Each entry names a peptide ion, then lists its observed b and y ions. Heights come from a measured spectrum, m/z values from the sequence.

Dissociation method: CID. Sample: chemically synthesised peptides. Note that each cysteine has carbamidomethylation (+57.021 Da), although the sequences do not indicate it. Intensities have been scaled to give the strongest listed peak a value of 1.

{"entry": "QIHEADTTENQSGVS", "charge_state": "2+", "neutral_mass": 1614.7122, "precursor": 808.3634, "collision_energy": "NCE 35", "mz": [349.172,477.230,579.289,591.273,634.281,677.797,687.792,694.315,706.308,720.316,744.334,755.842,795.363,821.364,896.411,922.411,1025.453,1037.438,1139.496,1267.555], "y": [0.020,0.020,0.040,0.060,0.040,0.080,0.010,0.040,0.160,0.050,0.020,1.000,0.020,0.020,0.030,0.020,0.080,0.010,0.040,0.080], "annotation": ["y4","y5","b5","y6","b11(2+)","b12(2+)","y13(2+)","b6","b13(2+)","y7","y14(2+)","b14(2+)","b7","y8","b8","y9","b9","y10","b10","b11"]}

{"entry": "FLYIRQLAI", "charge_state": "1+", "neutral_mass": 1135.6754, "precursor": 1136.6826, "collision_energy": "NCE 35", "mz": [424.223,444.282,537.307,600.383,693.408,713.467,821.467,876.530,934.551,989.614,1005.588], "y": [0.280,0.030,0.120,0.100,1.000,0.090,0.270,0.140,0.270,0.080,0.780], "annotation": ["b3","y4","b4","y5","b5","y6","b6","y7","b7","y8","b8"]}

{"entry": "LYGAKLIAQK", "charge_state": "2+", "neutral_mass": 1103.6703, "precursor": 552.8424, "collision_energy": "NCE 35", "mz": [275.171,277.155,334.176,346.208,350.739,380.242,386.258,405.213,414.769,459.293,479.790,496.300,533.308,572.377,646.392,700.472,759.476,771.509,828.530,830.513,958.572,991.594], "y": [0.059,0.177,0.137,0.216,0.039,0.020,0.020,0.078,0.765,0.235,0.020,0.902,0.059,0.294,0.137,0.274,0.196,0.098,1.000,0.177,0.255,0.059], "annotation": ["y2","b2","b3","y3","y6(2+)","b7(2+)","y7(2+)","b4","y8(2+)","y4","b9(2+)","y9(2+)","b5","y5","b6","y6","b7","y7","y8","b8","b9","y9"]}

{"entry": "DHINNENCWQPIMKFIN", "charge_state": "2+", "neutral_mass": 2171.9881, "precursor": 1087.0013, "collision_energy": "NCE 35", "mz": [366.177,480.220,495.776,521.308,594.263,652.349,656.262,704.789,723.306,826.851,837.349,862.486,890.898,960.958,964.433,990.544,997.379,1020.975,1029.488,1176.623,1183.458,1311.517,1336.654,1408.570,1450.697,1521.654,1579.740,1652.694,1693.782,1780.789,1807.825,1920.910], "y": [0.040,0.030,0.010,0.060,0.030,0.060,0.010,0.020,0.060,0.140,0.050,0.340,0.030,0.020,0.350,0.030,0.070,1.000,0.090,0.030,0.120,0.740,0.030,0.010,0.050,0.150,0.020,0.110,0.020,0.020,0.060,0.020], "annotation": ["b3","b4","y8(2+)","y4","b5","y5","b10(2+)","b11(2+)","b6","b13(2+)","b7","y7","b14(2+)","y15(2+)","b15(2+)","y8","b8","b16(2+)","y16(2+)","y9","b9","b10","y10","b11","y11","b12","y12","b13","y13","b14","y14","y15"]}

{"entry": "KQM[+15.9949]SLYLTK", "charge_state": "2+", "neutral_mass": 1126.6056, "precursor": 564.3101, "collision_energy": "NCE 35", "mz": [246.118,248.160,257.161,262.658,302.660,361.245,362.716,384.191,404.196,440.733,491.228,500.263,524.308,604.312,637.392,724.424,767.376,871.459,880.460,981.507,999.518], "y": [0.010,0.470,0.070,0.010,0.010,0.330,0.050,0.040,0.040,0.120,1.000,0.580,0.590,0.130,0.070,0.290,0.300,0.530,0.620,0.410,0.950], "annotation": ["b4(2+)","y2","b2","y4(2+)","b5(2+)","y3","y6(2+)","b6(2+)","b3","b7(2+)","b4","y8(2+)","y4","b5","y5","y6","b6","y7","b7","b8","y8"]}

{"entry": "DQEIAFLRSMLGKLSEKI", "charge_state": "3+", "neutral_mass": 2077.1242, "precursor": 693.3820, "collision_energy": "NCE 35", "mz": [244.093,260.197,373.135,387.740,444.282,476.271,486.219,487.259,509.802,530.775,553.318,557.257,589.356,596.295,631.368,652.837,687.911,717.451,761.445,774.472,796.963,801.937,817.409,845.453,853.505,887.556,909.975,918.027,973.510,1060.542,1105.629,1191.583,1304.667], "y": [0.110,0.020,0.160,0.010,0.020,0.030,0.110,0.040,0.010,0.010,0.010,0.050,0.060,0.020,0.070,0.030,0.010,0.010,0.270,0.090,0.870,0.050,0.020,0.030,0.660,0.090,0.110,1.000,0.150,0.020,0.030,0.020,0.010], "annotation": ["b2","y2","b3","y7(2+)","y8(2+)","y4","b4","b8(2+)","y9(2+)","b9(2+)","y10(2+)","b5","y5","b10(2+)","y11(2+)","b11(2+)","y12(2+)","y6","y13(2+)","y7","y14(2+)","b14(2+)","b7","b15(2+)","y15(2+)","y8","b16(2+)","y16(2+)","b8","b9","y10","b10","b11"]}